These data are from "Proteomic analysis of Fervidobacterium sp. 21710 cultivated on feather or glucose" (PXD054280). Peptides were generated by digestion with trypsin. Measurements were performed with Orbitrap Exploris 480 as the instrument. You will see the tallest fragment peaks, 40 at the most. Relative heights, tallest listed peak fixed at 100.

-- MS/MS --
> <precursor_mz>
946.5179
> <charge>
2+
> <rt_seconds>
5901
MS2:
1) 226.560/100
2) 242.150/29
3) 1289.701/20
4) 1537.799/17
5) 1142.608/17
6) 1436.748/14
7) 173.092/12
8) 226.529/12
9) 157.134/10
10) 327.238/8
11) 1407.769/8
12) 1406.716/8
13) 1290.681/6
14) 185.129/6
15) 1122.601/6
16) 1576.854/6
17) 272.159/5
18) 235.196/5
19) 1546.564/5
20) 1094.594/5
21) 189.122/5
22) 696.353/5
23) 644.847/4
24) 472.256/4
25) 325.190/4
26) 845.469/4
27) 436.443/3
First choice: ALGLTFFSERPGNVLTAV (90%)
Modifications: none
Formula: C87H138N22O25
Precursor mass error: +0.5 ppm
Share of listed intensity explained: 41%
Backbone bonds with an ion: 8 of 17
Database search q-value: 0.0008
Precursor neutral mass: 1891.021 Da
Cleavage: one end was not made by the enzyme
Residues whose order the peaks leave open: A1-L2, S8-R10, P11-T16, A17-V18
Peak assignments: {"189.122": "y2", "1142.608": "y11", "1289.701": "y12", "1436.748": "y13", "1537.799": "y14", "185.129": "b2", "242.150": "b3", "1122.601": "b10", "272.159": "y3-H2O", "157.134": "a2", "1094.594": "a10"}